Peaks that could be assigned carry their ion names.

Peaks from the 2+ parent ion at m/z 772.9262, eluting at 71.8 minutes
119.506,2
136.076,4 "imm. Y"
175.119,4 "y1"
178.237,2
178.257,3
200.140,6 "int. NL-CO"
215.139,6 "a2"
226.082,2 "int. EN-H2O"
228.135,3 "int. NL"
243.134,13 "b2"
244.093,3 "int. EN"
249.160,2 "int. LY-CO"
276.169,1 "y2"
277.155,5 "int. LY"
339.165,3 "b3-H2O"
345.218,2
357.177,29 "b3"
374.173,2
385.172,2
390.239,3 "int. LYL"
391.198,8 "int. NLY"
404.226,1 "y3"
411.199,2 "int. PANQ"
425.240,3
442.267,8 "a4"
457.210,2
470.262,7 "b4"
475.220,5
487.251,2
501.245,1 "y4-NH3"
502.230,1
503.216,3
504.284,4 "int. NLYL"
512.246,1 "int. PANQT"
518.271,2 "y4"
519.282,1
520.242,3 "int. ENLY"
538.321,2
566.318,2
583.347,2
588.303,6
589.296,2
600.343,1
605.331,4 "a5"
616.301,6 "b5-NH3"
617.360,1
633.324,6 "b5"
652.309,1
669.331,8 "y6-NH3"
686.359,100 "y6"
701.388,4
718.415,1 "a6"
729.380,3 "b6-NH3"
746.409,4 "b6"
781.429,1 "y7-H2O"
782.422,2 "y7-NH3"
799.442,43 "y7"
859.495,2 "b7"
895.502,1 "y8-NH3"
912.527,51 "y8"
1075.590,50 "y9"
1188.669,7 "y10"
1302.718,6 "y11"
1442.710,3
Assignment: LENLYLLPANQTR (near certain)
Modified residues: none | Calculated monoisotopic mass: 1543.8358 Da | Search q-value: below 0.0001 | Neutral mass: 1543.838 Da

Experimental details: Biological source: Moorella thermoacetica ATCC 39073. The sample: strain: ATCC 39073. Digestion was done with trypsin. Acquired on Orbitrap Fusion Lumos with HCD.